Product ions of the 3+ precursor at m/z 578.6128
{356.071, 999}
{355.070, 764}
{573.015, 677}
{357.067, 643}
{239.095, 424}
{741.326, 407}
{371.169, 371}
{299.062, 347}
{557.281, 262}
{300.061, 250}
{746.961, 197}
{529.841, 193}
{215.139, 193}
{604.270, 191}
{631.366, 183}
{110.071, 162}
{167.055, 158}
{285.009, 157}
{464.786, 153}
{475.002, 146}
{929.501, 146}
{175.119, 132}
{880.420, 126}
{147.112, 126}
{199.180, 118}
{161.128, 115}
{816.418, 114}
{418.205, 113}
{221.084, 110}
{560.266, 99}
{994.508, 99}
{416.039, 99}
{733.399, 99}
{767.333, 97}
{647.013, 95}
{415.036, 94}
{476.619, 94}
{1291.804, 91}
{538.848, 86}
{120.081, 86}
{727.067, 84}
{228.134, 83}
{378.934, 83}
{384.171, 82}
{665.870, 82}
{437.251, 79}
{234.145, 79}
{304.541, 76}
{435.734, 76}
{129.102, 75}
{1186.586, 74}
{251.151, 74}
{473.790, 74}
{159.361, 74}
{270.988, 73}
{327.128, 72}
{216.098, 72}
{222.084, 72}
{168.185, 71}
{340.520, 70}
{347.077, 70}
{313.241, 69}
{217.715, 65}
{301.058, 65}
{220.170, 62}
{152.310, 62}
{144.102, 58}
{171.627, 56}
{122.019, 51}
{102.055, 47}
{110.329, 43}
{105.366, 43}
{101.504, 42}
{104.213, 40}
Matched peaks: 175.119 y1 | 418.205 y3 | 604.270 y5 | 741.326 y6 | 371.169 y6²⁺ | 767.333 b6 | 384.171 b6²⁺ | 880.420 b7 | 816.418 b7-CH4SO | 929.501 b8-CH4SO | 557.281 prec-CH4SO³⁺ | 110.071 imm. H | 120.081 imm. F
Putative IDs:
1. RNAFMM(ox)LIHADQDR (prob. 45%)
2. RNAFM(ox)MLIHADQDR (prob. 45%)
Source protein: Coatomer subunit beta (COPB1, P53618)
Protein positions: 191-204
Neutral mass: 1732.817 Da

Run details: Material from Homo sapiens was analysed. The sample: run type: fraction series; material: purified dynactin complex from brain; treatment: BS3 crosslinking; dose: 1.5 mM BS3; time: 2 hours crosslinking at 4 °C; extract: strong cation exchange crosslink enrichment; fraction: SCX fractions 22-23. Enzymatic digestion was performed using trypsin. Spectra from Orbitrap Fusion Lumos.